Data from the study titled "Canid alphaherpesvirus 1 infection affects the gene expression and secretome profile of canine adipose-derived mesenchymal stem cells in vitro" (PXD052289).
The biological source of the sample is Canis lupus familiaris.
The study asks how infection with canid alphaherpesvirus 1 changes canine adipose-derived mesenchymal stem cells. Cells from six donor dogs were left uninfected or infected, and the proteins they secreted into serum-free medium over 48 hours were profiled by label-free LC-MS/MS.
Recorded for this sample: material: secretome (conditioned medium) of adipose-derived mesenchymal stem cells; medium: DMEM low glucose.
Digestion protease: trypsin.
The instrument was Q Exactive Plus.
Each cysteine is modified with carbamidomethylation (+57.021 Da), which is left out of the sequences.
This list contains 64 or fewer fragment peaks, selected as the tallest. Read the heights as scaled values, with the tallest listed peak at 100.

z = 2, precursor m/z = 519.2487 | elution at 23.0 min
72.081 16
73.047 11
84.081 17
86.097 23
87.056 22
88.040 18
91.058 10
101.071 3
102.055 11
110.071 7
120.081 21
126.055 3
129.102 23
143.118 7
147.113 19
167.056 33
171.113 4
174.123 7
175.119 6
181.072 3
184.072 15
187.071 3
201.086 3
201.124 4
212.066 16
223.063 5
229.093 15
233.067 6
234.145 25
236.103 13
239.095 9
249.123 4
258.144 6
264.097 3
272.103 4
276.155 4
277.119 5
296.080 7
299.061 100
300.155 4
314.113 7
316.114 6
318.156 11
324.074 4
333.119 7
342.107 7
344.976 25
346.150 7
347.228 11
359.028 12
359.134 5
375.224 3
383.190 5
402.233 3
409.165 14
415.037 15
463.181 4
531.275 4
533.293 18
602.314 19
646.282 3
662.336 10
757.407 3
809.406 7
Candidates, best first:
1. NNFEGEISK	99%
Modified residues: none
Calculated monoisotopic mass: 1036.4825 Da
Matched intensity: 36%
Backbone bonds with an ion: 6 of 8
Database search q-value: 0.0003
Measured neutral mass: 1036.483 Da
Order taken from the database: G5-E6
Fragment annotation:
- 84.081: imm K-NH3
- 86.097: imm L/I
- 87.056: a1
- 102.055: imm E
- 120.081: imm F
- 129.102: y1-H2O
- 147.113: y1
- 212.066: b2-NH3
- 229.093: b2
- 234.145: y2
- 258.144: y5-H2O++
- 300.155: internal GEI
- 316.114: internal EGE
- 347.228: y3
- 359.134: b3-NH3
- 463.181: internal FEGE
- 533.293: y5
- 662.336: y6
- 809.406: y7